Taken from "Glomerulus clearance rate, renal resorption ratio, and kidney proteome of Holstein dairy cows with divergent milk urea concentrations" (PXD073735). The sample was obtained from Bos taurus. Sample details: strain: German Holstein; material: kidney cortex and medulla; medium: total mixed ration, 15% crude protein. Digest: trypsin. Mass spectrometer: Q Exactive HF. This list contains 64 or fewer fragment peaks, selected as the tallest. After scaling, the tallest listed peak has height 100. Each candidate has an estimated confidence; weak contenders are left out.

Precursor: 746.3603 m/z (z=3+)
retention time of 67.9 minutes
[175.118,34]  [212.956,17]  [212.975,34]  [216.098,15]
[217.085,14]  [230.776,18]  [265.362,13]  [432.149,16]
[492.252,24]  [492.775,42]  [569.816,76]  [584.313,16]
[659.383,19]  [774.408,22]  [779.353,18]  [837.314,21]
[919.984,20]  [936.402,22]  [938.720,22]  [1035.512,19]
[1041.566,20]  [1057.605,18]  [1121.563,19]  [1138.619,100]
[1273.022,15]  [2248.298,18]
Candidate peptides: {"YQMGDQNVYPGPIDNSGLLR": 0.90}
Elemental formula: C97H149N27O32S | Calculated mass: 2236.0583 Da | Mass error: +0.4 ppm | Cleavages seen: 7 of 19 | From protein: Ubiquitin carboxyl-terminal hydrolase 15 (USP15, Q2HJE4) | Location: 53-72 | Protein's organism: Bos taurus | Order taken from the database: Y1-N7, V8-Y9, P12-I13, N15-L19
Peak identities:
175.118,y1
492.775,y9^2
569.816,y11^2
659.383,y6
774.408,y7
837.314,b7
1041.566,y10
1138.619,y11